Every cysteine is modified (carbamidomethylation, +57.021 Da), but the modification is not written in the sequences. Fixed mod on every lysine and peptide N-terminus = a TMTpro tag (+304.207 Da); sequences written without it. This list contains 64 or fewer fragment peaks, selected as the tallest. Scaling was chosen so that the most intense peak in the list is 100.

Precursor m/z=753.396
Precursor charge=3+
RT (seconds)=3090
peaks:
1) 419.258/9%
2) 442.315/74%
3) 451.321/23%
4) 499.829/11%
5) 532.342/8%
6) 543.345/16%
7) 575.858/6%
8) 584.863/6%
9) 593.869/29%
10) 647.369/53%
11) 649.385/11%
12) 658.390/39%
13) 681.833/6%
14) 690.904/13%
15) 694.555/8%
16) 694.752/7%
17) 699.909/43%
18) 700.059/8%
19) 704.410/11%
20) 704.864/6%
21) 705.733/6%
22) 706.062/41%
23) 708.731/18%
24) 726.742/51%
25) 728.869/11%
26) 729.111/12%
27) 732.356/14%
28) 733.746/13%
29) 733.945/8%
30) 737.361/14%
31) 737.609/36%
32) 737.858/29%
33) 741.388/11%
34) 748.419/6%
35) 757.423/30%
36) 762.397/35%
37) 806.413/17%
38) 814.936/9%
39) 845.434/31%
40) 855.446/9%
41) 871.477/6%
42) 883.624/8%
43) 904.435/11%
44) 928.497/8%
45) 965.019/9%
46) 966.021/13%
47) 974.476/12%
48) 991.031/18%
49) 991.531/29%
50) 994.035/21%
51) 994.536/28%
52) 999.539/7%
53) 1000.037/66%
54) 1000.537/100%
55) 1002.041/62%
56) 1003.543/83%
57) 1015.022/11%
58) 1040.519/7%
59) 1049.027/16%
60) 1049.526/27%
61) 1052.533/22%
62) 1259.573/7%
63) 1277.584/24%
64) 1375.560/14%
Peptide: NIDDT(ph)ETSDKK
Probability: 70%
Lower-ranked matches: NIDDTET(ph)SDKK 20%; NIDDTETS(ph)DKK 10%
The site of the modification is ambiguous.
Measured neutral mass: 2257.166 Da
Fragment assignments, taking the likeliest candidate:
442.32 y2++
647.37 b3
699.91 y7-H3PO4++
658.39 y6++
762.40 b4
845.43 b5-H3PO4
757.42 y8-H3PO4++
593.87 y5++
1277.58 b9-H3PO4
451.32 y1
806.41 y8++
543.35 y4++
1375.56 b9
974.48 b6-H3PO4
904.44 b10++
499.83 y3++
649.39 y6-H2O++
855.45 b10-H3PO4++
419.26 b1
814.94 y9-H3PO4++
532.34 b2
883.62 y2
871.48 y10-H3PO4++
584.86 y5-H2O++

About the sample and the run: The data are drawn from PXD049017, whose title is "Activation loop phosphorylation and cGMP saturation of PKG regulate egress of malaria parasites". The sample originates from Plasmodium falciparum 3D7. Recorded for this sample: strain: 3D7; material: schizonts; treatment: compound 2 for 2 h then washout for 15 min; extract: phosphopeptides (SMOAC TiO2 and Fe-NTA), high pH reversed-phase fraction; tmt mix: PKG-GFP control, pkg T695A and pkg T695E lines (rapamycin treated), 3 biological x 2 technical replicates; fraction: 4. Digestion was done with trypsin. Tandem mass spectra were obtained on Orbitrap Eclipse by means of CID fragmentation.